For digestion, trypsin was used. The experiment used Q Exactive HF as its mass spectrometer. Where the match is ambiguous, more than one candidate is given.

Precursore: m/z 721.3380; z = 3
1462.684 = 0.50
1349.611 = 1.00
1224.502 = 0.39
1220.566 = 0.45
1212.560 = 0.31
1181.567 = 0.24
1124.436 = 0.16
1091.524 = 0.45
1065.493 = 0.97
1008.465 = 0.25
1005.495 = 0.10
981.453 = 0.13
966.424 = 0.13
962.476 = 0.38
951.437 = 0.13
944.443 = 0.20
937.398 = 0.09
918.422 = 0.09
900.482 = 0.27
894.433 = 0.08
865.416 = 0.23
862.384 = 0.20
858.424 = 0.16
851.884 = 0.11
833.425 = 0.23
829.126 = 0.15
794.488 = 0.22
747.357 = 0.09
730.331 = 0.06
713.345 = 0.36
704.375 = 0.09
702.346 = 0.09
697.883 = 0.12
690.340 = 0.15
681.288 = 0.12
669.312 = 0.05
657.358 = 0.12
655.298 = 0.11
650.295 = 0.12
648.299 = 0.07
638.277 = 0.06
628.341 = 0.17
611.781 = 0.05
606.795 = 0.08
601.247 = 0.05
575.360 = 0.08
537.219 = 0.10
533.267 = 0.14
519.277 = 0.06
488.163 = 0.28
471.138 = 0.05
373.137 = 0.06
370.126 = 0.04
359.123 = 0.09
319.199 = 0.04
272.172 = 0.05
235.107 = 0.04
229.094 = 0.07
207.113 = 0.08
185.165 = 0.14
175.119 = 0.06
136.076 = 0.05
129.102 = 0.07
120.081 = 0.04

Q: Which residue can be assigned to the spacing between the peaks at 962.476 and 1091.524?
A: Gap 129.048: glutamate (E), residue mass 129.043.

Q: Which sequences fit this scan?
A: VLDDQEIEEEEEEQKATK [very high]

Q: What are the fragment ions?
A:
- y1-H2O, 129.102
- a2, 185.165
- y3, 319.199
- internal DDQ, 359.123
- internal DQE, 373.137
- internal DDQE, 488.163
- y5, 575.360
- y7, 833.425
- y14-NH3++, 851.884
- y8, 962.476
- y16-H2O++, 966.424
- b17++, 1008.465
- y9, 1091.524
- y10, 1220.566
- y11, 1349.611
- y12, 1462.684

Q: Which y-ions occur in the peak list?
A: y3, y5, y7, y8, y9, y10, y11 and y12.

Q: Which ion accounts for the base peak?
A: The m/z 1349.611 peak is y11, meaning the last 11 residues (EEEEEEQKATK), charge 1+.

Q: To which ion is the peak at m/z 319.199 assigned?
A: m/z 319.199: y3, the last 3 residues (ATK), charge 1+.